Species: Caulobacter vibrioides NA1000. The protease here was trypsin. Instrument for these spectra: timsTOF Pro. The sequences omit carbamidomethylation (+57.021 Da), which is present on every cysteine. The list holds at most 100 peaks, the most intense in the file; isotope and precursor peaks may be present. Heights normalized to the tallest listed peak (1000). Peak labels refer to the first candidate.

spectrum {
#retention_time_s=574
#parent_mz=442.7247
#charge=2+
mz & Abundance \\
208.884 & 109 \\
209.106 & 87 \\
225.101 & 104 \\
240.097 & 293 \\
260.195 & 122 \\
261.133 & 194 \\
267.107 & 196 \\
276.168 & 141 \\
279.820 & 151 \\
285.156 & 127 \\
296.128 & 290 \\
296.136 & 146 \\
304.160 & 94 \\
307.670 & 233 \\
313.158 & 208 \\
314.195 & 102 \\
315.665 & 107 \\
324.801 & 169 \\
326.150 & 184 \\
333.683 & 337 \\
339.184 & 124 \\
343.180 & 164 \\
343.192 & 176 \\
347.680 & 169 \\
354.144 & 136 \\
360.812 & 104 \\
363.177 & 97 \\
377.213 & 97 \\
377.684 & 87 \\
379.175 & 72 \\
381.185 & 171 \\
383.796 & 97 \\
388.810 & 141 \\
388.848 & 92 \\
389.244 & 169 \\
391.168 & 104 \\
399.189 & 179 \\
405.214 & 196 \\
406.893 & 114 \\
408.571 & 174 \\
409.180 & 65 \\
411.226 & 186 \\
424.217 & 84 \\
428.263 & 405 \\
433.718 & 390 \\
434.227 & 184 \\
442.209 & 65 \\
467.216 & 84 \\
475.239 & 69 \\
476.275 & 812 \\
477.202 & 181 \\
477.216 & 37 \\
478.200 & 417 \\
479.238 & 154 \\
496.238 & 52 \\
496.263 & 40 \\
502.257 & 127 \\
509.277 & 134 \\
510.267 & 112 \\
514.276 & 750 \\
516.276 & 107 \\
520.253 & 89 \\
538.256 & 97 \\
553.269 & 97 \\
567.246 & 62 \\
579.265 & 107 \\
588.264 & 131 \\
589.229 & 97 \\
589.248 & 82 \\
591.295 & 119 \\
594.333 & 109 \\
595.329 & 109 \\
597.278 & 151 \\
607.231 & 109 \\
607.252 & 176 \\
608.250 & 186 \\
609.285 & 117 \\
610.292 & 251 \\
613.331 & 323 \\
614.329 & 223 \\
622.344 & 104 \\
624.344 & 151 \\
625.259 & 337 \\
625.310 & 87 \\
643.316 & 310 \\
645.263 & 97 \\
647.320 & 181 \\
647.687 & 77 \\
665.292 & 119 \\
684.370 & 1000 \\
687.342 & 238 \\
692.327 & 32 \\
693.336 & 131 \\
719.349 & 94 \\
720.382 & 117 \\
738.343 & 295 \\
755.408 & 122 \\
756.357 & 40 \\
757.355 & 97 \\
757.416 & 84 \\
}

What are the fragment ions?
y2 +LK (260.195), y3 +Q(deam) (389.244), y4 +S (476.275), y5 +H (613.331), y6 +A (684.370), y7 +A (755.408), b4 (409.180), b6 +SQ(deam) (625.259), b7 +L (738.343), y5-18 (595.329), y6-18^2 (333.683), b4-18 (391.168), b5-18 (478.200), b6-18 (607.252), parent-18^2 (433.718), internal AHS (296.136), internal HSQ(deam) (354.144), y5+i (614.329)

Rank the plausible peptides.
EAAHSQ(deam)LK
Chance of being right: 98%

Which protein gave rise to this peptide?
Amino acid permease (CCNA_01242, A0A0H3C7N3), residues 18 to 25.

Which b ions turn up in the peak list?
b4, b6 and b7.

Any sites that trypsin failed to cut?
No.

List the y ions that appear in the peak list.
y2, y3, y4, y5, y6 and y7.